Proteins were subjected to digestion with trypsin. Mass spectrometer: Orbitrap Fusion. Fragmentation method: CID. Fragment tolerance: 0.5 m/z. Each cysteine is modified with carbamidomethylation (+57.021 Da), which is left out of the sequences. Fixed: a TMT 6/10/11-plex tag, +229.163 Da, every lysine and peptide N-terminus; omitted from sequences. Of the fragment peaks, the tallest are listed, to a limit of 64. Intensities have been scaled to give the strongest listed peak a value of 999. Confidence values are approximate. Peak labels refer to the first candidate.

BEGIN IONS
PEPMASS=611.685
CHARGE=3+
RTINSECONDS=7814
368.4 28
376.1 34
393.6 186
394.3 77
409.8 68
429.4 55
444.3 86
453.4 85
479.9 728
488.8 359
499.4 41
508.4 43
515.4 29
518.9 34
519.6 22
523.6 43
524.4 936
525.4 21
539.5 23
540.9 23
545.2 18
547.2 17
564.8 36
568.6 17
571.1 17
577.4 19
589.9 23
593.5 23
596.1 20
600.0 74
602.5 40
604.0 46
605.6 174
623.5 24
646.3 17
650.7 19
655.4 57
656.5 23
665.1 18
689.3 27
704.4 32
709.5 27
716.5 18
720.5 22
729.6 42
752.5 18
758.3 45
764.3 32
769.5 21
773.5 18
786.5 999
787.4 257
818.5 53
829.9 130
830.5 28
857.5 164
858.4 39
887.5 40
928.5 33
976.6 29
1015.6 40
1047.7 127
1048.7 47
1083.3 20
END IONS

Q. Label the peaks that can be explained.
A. y5 at 602.5, y6 +S at 689.3, y7 +P at 786.5, y7²⁺ at 393.6, y8 +A at 857.5, y8²⁺ at 429.4, y9 +A at 928.5, y10 +S at 1015.6, y10²⁺ at 508.4, y11²⁺ +Y at 589.9, b4 at 655.4, b5 +Y at 818.5, b6²⁺ +S at 453.4, b7 +A at 976.6, b7²⁺ at 488.8, b8 +A at 1047.7, b14²⁺ at 829.9, b6-H2O at 887.5, b7-H2O²⁺ at 479.9, b8²⁺ or b3-H2O at 524.4, precursor-H2O³⁺ at 605.6, b4 13C at 656.5, y7 13C at 787.4, y8 13C at 858.4, b8 13C at 1048.7

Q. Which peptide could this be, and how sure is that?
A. LAQLYSAAPSNSLIR
Probability correct: 0.99

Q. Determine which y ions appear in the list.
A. y5, y6, y7, y8, y9, y10 and y11.

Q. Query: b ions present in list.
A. b4, b5, b6, b7, b8 and b14.